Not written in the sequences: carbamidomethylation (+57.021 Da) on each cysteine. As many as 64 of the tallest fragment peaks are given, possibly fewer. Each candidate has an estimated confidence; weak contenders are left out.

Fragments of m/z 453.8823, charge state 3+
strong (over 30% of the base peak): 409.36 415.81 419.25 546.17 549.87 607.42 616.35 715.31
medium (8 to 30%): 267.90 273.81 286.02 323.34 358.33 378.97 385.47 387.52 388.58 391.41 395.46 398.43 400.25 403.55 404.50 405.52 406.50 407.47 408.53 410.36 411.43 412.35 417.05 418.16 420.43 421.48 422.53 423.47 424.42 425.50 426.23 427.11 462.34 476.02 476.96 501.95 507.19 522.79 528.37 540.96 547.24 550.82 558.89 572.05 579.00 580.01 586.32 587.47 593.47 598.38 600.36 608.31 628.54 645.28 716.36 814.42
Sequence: DGRQEEVHFDK
Chance of being right: 0.99
Chemical formula: C57H86N18O21; Error: +2.6 ppm; Intensity explained: 38%; Cleavages seen: 7 of 10; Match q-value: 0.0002; Source protein: Ribonucleoside-diphosphate reductase large subunit (RnrL, P48591); Location: 18-28; Species: Drosophila melanogaster; Stretches of unproven order: G2-E5
Matched peaks: 323.34 y5++, 358.33 b6++, 409.36 y3+, 415.81 y10+++, 546.17 y4+, 547.24 y4+ isotope, 549.87 b9++, 586.32 b5+, 587.47 b5+ isotope, 607.42 b10++, 645.28 y5+, 715.31 b6+, 716.36 b6+ isotope, 814.42 b7+

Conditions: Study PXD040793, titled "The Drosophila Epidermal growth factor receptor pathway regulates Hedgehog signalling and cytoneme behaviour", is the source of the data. The sample analysed here came from Drosophila melanogaster. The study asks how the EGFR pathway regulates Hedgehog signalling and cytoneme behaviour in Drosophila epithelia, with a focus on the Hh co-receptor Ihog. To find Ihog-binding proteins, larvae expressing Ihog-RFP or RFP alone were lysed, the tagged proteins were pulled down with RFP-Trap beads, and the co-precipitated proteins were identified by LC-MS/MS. Larvae expressing UAS-Ihog-RFP or UAS-RFP (act-Gal4, Gal80ts, 18 h); RFP-Trap agarose immunoprecipitation; single SDS-PAGE gel slice, in-gel trypsin digestion; nanoLC C18 150 min gradient; LTQ-Orbitrap Velos DDA top20 CID. Proteins were subjected to digestion with trypsin. The instrument was LTQ Orbitrap Velos, and the fragmentation method was CID. The fragment scans are low resolution (about ±0.5 m/z).